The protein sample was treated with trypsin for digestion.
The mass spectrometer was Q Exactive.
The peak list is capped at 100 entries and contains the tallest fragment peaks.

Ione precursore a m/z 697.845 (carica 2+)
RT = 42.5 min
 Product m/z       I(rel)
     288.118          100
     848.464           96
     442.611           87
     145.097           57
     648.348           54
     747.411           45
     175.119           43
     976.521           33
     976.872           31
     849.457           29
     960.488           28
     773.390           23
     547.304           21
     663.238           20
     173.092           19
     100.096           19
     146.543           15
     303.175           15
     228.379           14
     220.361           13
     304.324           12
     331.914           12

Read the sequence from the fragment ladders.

The 2+ precursor ion, m/z 697.845, has neutral mass 1393.675 Da.

Starting from water plus a proton (19.018), the y series reads from the C-terminus:
y1 175.119: +156.101 = R
y2 303.175: +128.056 = Q
y4 547.304: +244.129 = possibly F + P, or L/I + M
y5 648.348: +101.044 = T
y6 747.411: +99.063 = V
y7 848.464: +101.053 = T
y8 976.521: +128.057 = Q
MH+ minus the last y ion: 418.16 = residues not identified by this step

b series | from N-terminus | start H+ (1.007):
b2 173.092: +172.085 = possibly A + T
b3 288.118: +115.026 = D

Between the cleavages of b 288.118 and y 976.521, by the precursor mass: 131.05 = M

Result: [gap 172.085]DMQTVT[gap 244.129]QR, incomplete where a mass is shown.

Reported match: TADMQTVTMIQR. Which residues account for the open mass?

172.085 Da is TA, whose residues add up to 172.085.
244.129 Da is MI, whose residues add up to 244.125.
Its calculated mass is 1393.669 Da, and the precursor gives 1393.675.

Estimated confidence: high
Identified fragments: 288.118 b_3, 848.464 y_7, 145.097 a_2, 648.348 y_5, 747.411 y_6, 175.119 y_1, 976.521 y_8, 547.304 y_4, 173.092 b_2, 303.175 y_2